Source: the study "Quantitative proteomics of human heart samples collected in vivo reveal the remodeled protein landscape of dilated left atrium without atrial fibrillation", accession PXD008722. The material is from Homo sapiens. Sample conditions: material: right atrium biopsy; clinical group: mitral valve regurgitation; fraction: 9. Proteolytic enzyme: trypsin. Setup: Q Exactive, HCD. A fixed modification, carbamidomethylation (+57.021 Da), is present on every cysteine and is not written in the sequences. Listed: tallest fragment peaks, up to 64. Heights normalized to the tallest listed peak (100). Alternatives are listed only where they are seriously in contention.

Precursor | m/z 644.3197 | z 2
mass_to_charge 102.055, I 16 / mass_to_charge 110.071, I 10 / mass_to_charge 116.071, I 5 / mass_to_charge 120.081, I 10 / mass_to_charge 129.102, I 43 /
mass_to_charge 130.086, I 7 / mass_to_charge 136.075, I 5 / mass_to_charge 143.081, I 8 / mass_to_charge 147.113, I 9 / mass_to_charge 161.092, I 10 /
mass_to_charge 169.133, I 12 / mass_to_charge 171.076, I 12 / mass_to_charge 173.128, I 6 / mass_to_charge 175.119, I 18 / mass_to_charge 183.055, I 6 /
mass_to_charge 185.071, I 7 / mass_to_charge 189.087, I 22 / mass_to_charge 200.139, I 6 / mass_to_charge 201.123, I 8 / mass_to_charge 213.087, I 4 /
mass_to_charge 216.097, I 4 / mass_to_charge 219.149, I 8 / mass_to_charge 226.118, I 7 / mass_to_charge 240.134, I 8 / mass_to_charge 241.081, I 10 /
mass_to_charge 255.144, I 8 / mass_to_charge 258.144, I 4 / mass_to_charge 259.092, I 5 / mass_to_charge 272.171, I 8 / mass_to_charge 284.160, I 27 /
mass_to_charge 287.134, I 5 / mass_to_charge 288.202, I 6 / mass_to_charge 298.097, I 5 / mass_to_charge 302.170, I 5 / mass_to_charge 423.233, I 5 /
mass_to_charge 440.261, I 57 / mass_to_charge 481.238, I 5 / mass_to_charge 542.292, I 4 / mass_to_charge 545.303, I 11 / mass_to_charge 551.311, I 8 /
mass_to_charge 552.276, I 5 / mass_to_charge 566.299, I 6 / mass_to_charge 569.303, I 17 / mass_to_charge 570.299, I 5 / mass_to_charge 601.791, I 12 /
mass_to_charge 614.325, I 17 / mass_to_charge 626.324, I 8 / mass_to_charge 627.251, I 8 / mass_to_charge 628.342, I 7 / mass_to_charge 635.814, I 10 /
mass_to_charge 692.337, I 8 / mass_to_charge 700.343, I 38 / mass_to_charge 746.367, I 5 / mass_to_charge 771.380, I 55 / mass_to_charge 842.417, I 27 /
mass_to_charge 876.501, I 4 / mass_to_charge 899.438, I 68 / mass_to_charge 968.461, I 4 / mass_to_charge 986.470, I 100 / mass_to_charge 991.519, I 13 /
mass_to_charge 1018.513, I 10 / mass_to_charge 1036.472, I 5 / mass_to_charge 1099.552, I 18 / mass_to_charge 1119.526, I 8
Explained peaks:
175.12 → y1+ +R
272.17 → y2+ +P
440.26 → y4+ +PA
569.30 → y5+ +E
700.34 → y6+ +M
771.38 → y7+ +A
842.42 → y8+ +A
899.44 → y9+ +G
986.47 → y10+ +S
1099.55 → y11+ +L
189.09 → b2+ +ST
302.17 → b3+ +L
255.14 → y2-NH3+
423.23 → y4-NH3+
552.28 → y5-NH3+
968.46 → y10-H2O+
171.08 → b2-H2O+
284.16 → b3-H2O+
161.09 → a2+
143.08 → internal-AA
173.13 → internal-LS-CO
201.12 → internal-LS
216.10 → internal-SGA
240.13 → internal-LSG-H2O
258.14 → internal-LSG
287.13 → internal-SGAA
102.06 → imm. E
Best match: STLSGAAMEPAPR
Conf.: 99%
Theoretical neutral mass: 1286.6289 Da
Matched intensity: 64%
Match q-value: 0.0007
Source protein: Protein adenylyltransferase SelO, mitochondrial (SELENOO, Q9BVL4)
Residues: 31-43
Taxon: Homo sapiens
Observed mass: 1286.625 Da
Residues the ladder does not order: S1-T2, P10-A11